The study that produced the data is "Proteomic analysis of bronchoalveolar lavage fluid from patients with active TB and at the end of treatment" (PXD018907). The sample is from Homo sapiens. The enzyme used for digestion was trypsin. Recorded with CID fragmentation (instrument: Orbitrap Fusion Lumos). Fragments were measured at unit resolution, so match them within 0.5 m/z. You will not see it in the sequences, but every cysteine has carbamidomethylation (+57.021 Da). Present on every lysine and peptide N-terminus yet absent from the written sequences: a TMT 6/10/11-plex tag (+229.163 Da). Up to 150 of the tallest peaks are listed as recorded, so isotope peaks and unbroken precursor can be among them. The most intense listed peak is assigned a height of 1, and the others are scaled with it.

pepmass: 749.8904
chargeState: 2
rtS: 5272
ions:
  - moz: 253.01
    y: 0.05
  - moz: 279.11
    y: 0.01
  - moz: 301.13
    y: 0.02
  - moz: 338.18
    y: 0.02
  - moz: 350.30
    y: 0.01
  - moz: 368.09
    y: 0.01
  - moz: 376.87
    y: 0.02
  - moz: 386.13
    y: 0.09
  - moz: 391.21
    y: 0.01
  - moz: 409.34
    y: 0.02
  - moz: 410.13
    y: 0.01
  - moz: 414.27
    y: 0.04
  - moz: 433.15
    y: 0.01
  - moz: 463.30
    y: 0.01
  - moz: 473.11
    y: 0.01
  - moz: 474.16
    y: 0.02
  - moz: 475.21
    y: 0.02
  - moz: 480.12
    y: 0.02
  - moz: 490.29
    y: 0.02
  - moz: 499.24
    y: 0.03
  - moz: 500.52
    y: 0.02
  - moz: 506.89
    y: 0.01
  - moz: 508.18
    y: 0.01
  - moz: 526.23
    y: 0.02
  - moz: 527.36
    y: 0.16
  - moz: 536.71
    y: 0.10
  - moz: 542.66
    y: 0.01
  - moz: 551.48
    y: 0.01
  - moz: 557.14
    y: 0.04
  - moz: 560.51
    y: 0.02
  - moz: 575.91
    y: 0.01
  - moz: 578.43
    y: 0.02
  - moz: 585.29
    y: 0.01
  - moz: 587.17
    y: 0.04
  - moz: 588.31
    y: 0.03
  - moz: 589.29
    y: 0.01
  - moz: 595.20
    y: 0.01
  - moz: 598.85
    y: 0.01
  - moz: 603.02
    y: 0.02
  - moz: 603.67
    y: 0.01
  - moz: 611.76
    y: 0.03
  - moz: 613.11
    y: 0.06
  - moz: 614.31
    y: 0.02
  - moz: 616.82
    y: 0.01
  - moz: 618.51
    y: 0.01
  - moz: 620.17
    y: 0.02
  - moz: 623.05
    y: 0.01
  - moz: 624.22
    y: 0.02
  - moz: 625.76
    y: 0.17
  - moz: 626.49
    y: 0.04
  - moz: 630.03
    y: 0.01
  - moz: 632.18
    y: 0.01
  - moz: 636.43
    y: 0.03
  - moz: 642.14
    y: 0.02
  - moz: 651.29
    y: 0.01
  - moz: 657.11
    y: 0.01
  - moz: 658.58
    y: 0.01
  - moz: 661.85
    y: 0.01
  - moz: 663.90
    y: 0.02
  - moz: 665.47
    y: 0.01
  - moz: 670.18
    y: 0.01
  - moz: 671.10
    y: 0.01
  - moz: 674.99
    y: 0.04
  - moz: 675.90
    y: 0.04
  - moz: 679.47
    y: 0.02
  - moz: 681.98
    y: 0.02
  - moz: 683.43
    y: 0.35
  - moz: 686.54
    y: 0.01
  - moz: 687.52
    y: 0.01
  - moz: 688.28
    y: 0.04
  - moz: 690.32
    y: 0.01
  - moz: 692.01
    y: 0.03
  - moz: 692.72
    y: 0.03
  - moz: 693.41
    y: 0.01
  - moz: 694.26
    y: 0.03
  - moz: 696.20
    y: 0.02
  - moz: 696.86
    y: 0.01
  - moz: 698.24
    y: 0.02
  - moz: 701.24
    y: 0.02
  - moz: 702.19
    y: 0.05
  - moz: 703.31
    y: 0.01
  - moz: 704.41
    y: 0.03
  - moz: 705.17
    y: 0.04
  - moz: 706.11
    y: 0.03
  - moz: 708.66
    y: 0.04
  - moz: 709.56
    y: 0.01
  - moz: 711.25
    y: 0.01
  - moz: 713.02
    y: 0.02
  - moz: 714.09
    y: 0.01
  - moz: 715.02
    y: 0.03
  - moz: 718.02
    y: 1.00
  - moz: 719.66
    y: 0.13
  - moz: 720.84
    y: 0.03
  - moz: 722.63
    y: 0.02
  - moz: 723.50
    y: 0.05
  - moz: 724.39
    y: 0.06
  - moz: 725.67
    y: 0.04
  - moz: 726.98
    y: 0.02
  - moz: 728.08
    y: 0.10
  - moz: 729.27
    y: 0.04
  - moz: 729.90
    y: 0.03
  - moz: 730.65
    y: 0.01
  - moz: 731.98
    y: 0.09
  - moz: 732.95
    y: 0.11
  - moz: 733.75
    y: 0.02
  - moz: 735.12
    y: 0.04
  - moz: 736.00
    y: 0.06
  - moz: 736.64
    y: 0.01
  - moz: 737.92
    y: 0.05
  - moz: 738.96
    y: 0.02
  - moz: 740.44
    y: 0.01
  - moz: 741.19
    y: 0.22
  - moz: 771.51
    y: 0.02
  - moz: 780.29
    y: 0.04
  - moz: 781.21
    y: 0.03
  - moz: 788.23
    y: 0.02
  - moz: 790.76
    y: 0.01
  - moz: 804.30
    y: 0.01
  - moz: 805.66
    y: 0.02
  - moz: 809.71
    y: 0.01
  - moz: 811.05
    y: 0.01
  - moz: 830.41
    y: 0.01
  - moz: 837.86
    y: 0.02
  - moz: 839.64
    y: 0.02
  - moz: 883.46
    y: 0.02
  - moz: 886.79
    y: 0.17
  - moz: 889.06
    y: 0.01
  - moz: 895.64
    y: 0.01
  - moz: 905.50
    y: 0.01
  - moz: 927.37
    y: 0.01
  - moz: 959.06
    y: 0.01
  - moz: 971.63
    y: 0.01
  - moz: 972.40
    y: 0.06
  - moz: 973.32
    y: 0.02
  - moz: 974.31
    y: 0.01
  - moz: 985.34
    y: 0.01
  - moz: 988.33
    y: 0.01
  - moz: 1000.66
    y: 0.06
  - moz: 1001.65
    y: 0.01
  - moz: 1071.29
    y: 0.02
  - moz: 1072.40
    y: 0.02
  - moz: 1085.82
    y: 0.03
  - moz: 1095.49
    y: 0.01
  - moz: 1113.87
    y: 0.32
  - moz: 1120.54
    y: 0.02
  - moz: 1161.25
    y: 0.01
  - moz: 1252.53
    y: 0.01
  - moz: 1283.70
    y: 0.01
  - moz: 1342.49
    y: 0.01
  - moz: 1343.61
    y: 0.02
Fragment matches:
301.13	b1+
386.13	y3+
414.27	b2+
499.24	y4+
527.36	b3+
613.11	y5+
614.31	y5+ iso1
625.76	b9++
683.43	b10++
728.08	y6+
729.27	y6+ iso1
741.19	prec-H2O++
886.79	b6+
972.40	y8+
973.32	y8+ iso1
1000.66	b7+
1001.65	b7+ iso1
1113.87	b8+
Call: ALLPFDNLHDD (near certain)
Modifications: only the fixed ones
Calculated mass: 1497.7666 Da
Precursor mass error: -0.3 ppm
Intensity explained: 33%
Cleavages seen: 9 of 10
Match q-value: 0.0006
Neutral mass: 1497.766 Da
Cleavage: one end was not made by the enzyme
Order not shown by the fragments: P4-F5